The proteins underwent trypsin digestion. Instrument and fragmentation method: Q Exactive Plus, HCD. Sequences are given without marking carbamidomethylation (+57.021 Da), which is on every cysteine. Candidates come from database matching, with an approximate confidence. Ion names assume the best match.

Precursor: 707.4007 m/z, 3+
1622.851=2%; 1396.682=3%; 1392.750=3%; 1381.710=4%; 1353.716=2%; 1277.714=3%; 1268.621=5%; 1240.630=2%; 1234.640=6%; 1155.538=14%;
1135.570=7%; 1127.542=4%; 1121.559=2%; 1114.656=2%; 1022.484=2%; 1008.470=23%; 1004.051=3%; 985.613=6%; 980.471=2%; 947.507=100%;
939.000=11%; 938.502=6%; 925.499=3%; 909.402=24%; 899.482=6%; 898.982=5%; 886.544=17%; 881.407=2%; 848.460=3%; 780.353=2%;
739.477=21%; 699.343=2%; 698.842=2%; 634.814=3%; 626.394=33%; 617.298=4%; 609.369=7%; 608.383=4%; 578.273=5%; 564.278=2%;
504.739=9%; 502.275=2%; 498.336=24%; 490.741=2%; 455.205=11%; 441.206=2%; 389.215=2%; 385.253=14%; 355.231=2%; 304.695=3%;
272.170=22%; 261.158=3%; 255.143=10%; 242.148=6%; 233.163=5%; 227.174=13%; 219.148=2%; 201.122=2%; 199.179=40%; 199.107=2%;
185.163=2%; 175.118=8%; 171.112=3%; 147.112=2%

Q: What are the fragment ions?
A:
171.112	int(PT-CO)
175.118	y1
199.107	int(PT)
199.179	a2
227.174	b2
233.163	int(FL-CO)
242.148	int(LQ)
255.143	y2-NH3
261.158	int(FL)
272.170	y2
355.231	int(LQL)
385.253	y3
389.215	int(FLQ)
498.336	y4
502.275	int(PTFR)
609.369	y5-NH3
617.298	int(PTFRD)
626.394	y5
739.477	y6
848.460	y13(2+)
886.544	y7
898.982	y14(2+)
899.482	y14(2+) M+1
938.502	y15-H2O(2+)
939.000	y15-NH3(2+)
947.507	y15(2+)
985.613	y8
1004.051	y16(2+)
1114.656	y9
1135.570	b9
1234.640	b10
1277.714	y10
1353.716	a11
1381.710	b11
1392.750	y11
1622.851	b13

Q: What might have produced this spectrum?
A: ILPTFRDYEVFLQLLPR
Match confidence: 0.99
Other candidates: none close

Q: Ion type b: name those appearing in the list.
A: b2, b9, b10, b11 and b13.

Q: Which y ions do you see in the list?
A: y1, y2, y3, y4, y5, y6, y7, y8, y9, y10, y11, y13, y14, y15 and y16.

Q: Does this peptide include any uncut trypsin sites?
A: Missed sites: 1, after R6.